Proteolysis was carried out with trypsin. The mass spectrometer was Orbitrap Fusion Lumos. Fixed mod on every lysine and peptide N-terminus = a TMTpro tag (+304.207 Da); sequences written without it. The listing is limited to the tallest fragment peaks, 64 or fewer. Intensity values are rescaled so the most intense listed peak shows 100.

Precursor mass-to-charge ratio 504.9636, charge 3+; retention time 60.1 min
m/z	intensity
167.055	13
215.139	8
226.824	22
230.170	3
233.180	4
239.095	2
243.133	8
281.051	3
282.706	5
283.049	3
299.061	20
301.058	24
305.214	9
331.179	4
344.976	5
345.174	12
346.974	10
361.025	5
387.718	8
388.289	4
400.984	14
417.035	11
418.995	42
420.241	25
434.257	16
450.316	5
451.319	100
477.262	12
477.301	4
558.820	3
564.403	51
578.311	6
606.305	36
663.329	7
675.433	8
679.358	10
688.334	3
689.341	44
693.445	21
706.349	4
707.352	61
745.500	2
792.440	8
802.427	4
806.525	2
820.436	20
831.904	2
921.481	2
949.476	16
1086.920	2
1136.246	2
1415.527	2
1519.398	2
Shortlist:
1. N(deam)GETLELK: 99%
Modified residues: deamidation on N1 | Calculated mass: 1511.8692 Da | Matched intensity: 63% | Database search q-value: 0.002 | Protein match: DUF2796 domain-containing protein (Bd1110, Q6MNX0) | Location: 158-165 | Measured neutral mass: 1511.869 Da | Order not shown by the fragments: none
Marked peaks: 451.319 (y1), 707.352 (b4), 564.403 (y2), 689.341 (b4-H2O), 606.305 (b3), 420.241 (b1), 693.445 (y3), 820.436 (b5), 949.476 (b6), 477.262 (b2), 679.358 (a4), 305.214 (tag ion), 215.139 (int(TL)), 243.133 (int(LE)), 675.433 (y3-H2O), 792.440 (a5), 578.311 (a3), 282.706 (y2^2), 802.427 (b5-H2O), 921.481 (a6), 806.525 (y4)